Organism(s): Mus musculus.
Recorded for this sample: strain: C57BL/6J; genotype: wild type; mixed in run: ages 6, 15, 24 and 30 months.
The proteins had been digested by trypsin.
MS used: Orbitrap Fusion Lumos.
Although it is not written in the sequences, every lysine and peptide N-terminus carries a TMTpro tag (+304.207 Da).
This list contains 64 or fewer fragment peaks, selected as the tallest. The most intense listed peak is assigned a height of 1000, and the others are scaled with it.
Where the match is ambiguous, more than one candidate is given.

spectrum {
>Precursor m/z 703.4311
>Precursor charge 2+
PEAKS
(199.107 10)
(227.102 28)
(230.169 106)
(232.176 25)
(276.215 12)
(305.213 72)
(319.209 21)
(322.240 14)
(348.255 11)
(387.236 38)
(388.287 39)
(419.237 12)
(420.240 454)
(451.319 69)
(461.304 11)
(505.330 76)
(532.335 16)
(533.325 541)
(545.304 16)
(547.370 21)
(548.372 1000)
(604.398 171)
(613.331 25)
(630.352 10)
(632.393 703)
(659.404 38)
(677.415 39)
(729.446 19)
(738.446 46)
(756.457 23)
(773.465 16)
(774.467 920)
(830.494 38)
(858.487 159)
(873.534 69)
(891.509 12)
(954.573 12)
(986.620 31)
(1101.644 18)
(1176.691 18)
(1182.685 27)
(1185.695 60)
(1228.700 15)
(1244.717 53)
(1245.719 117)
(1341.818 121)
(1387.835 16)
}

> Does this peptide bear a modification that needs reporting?
No, there is none to report.

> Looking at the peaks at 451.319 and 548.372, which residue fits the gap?
The gap equals 97.053 and corresponds to proline (P), which has a residue mass of 97.053.

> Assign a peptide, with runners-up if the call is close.
DLVPEPK
Certainty: 99%

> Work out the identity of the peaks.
{"451.319": "y1", "548.372": "y2", "677.415": "y3", "774.467": "y4", "873.534": "y5", "986.620": "y6", "420.240": "b1", "533.325": "b2", "632.393": "b3", "729.446": "b4", "858.487": "b5", "659.404": "y3-H2O", "756.457": "y4-H2O", "505.330": "a2", "604.398": "a3", "830.494": "a5", "199.107": "int. PE-CO", "227.102": "int. PE", "305.213": "cleaved tag"}

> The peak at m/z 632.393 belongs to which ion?
Ion b3 is the peak at m/z 632.393: the first 3 residues (DLV), charge 1+.

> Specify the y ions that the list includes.
y1, y2, y3, y4, y5 and y6.